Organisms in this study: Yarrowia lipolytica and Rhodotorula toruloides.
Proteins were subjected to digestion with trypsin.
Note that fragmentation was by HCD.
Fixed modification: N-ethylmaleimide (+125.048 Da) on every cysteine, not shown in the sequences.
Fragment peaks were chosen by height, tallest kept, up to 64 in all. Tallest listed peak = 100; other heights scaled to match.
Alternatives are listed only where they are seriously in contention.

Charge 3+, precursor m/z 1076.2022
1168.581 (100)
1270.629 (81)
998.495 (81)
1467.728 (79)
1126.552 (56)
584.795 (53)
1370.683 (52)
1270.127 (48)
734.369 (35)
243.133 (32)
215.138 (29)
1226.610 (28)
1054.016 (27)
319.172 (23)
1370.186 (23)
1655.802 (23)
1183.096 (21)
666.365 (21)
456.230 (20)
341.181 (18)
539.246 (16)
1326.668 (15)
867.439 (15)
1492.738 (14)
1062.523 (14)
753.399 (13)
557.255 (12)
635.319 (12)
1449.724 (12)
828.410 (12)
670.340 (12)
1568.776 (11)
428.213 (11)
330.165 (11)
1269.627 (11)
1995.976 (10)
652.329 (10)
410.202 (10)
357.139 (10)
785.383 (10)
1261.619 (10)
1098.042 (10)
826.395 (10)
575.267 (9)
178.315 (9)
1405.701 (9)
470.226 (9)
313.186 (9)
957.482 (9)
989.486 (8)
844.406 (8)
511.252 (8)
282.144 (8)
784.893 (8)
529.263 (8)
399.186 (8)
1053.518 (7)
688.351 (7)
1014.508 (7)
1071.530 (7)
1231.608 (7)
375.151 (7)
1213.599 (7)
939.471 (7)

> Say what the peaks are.
215.14 a(2), 243.13 b(2), 319.17 y(3), 330.17 b(3), 341.18 internal-PSGV, 375.15 internal-ESSA, 399.19 b(4)-H2O, 428.21 internal-PSGVS, 456.23 y(4), 470.23 b(5)-H2O, 529.26 internal-PSGVST, 557.26 b(6)-H2O, 575.27 b(6), 584.80 y(11) 2+, 635.32 y(12) 2+, 666.37 y(6), 670.34 b(7)-H2O, 688.35 b(7), 734.37 y(14) 2+, 753.40 y(7), 784.89 y(15) 2+, 828.41 y(16) 2+, 844.41 b(9)-H2O, 867.44 y(8), 957.48 b(10)-H2O, 989.49 y(20)-H2O 2+, 998.50 y(20) 2+, 1014.51 y(9), 1053.52 y(10)-H2O, 1054.02 y(21)-NH3 2+, 1062.52 y(21) 2+, 1071.53 y(10), 1098.04 y(22) 2+, 1126.55 y(23) 2+, 1168.58 y(11), 1183.10 y(24) 2+, 1213.60 b(13)-H2O, 1226.61 y(25) 2+, 1231.61 b(13), 1261.62 y(26)-NH3 2+, 1269.63 y(12), 1270.13 y(26) 2+, 1270.63 y(26) 2+ M+1, 1326.67 y(27) 2+, 1370.19 y(28) 2+, 1370.68 y(13), 1405.70 y(29) 2+, 1449.72 y(14)-H2O, 1467.73 y(14), 1492.74 y(31) 2+, 1568.78 y(15), 1655.80 y(16), 1995.98 y(20)

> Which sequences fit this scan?
IESSASLSSLGAQPSGVSTPTTPGFNSPIHGSR
Confidence: confident, 99%

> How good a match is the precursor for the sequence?
Compared with the calculated m/z (1076.2040), the error amounts to -1.7 ppm.